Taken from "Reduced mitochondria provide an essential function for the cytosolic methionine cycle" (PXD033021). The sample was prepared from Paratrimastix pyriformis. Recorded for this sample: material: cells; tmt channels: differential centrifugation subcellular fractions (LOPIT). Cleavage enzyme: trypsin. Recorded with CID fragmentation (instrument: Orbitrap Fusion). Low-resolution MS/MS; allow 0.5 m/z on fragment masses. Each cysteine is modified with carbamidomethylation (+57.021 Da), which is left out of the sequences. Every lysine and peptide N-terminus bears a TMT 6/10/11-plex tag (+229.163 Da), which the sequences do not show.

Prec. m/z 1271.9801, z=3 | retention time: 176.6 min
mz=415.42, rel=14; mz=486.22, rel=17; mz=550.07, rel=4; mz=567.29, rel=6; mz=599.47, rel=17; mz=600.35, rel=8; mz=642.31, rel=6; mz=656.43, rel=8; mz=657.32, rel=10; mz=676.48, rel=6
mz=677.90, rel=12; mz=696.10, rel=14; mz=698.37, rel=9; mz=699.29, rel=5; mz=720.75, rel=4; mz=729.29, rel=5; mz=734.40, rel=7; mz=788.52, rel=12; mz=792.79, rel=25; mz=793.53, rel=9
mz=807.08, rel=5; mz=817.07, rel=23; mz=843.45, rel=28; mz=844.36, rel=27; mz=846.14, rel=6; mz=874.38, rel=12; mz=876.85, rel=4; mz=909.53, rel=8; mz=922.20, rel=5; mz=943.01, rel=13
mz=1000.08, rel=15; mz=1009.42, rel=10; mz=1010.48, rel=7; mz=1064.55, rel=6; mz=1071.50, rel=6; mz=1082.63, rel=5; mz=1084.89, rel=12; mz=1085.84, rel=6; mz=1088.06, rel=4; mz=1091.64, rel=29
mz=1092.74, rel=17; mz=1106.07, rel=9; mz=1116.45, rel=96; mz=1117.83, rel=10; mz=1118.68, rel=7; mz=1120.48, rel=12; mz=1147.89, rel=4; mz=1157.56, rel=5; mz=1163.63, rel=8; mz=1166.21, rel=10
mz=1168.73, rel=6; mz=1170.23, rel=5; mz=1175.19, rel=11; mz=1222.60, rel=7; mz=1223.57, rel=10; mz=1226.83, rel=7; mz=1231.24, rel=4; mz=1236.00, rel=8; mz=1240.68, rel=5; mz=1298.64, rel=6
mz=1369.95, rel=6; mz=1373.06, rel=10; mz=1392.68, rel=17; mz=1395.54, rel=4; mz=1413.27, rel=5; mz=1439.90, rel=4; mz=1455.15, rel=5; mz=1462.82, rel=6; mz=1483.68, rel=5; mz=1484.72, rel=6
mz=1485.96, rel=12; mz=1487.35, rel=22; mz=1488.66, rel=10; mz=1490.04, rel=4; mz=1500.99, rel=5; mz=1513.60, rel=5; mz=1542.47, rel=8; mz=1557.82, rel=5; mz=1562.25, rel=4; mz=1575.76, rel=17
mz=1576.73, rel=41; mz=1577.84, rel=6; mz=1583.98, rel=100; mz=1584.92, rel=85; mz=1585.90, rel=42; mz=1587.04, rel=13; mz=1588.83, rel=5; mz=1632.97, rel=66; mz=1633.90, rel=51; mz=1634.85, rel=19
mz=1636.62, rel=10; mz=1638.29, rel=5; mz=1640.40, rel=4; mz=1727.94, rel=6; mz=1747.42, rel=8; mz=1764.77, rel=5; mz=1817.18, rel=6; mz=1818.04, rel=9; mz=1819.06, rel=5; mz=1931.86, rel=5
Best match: ACDGPIPGSTWLVPGFIAIGPSPATLSDSSETIDR (prob. 90%)
Modified residues: only the fixed ones
Elemental formula: C166[13C]4H266N41[15N]O55S
Monoisotopic mass: 3812.9134 Da
Mass error: +1.3 ppm
Bonds covered: 8 of 34
From protein: Uncharacterized protein (PAPYR_4331, A0ABQ8US89)
Location: 23-57
Species: Paratrimastix pyriformis
Neutral mass: 3812.918 Da
Order taken from the database: A1-I6, P7-L12, P14-F16, I17-I19, P21-A24, T25-L26, S27-R35
Marked peaks: 486.22 is y4-H2O+; 788.52 is y15++; 817.07 is y16++; 843.45 is b6+; 943.01 is b16++; 1009.42 is y9+; 1010.48 is y9+ isotope; 1091.64 is b19++; 1116.45 is y22++; 1120.48 is b20++; 1223.57 is y11+; 1484.72 is b12+; 1557.82 is y15-H2O+; 1575.76 is y15+; 1583.98 is b13+; 1584.92 is b13+ isotope; 1632.97 is y16+; 1633.90 is y16+ isotope; 1727.94 is y17-H2O+